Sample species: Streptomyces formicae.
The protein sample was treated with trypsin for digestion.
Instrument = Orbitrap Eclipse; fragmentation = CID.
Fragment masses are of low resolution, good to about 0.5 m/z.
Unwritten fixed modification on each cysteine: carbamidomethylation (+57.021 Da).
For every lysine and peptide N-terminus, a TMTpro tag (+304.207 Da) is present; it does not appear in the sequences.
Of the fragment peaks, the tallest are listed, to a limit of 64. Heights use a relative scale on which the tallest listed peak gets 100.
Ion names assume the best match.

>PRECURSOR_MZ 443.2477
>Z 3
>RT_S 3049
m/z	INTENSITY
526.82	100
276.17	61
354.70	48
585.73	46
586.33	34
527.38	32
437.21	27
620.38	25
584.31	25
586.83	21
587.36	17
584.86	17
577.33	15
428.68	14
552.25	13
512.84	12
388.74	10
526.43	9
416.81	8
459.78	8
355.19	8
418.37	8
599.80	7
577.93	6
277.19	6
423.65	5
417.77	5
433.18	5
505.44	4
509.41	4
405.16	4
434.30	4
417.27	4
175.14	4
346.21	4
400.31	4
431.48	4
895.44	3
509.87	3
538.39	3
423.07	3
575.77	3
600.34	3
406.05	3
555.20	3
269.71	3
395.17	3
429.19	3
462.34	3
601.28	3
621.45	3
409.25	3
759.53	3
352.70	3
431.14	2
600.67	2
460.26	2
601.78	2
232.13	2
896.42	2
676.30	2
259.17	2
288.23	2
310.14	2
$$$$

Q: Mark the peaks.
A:
175.14 → y1
276.17 → y2
405.16 → y3
552.25 → y4
354.70 → y5++
418.37 → b1
505.44 → b2
620.38 → b3
388.74 → b4++
462.34 → b5++
526.82 → b6++
577.33 → b7++
437.21 → p-H2O+++
621.45 → b3 iso1

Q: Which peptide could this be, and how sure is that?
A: LSDRFETR - 99%

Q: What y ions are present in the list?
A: y1, y2, y3, y4 and y5.

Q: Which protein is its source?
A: Chromosome (Plasmid) partitioning protein ParB (KY5_4056c, A0A291QC70), residues 309 to 316 (not unique: other genes encoding it, 1).

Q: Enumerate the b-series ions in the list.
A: b1, b2, b3, b4, b5, b6 and b7.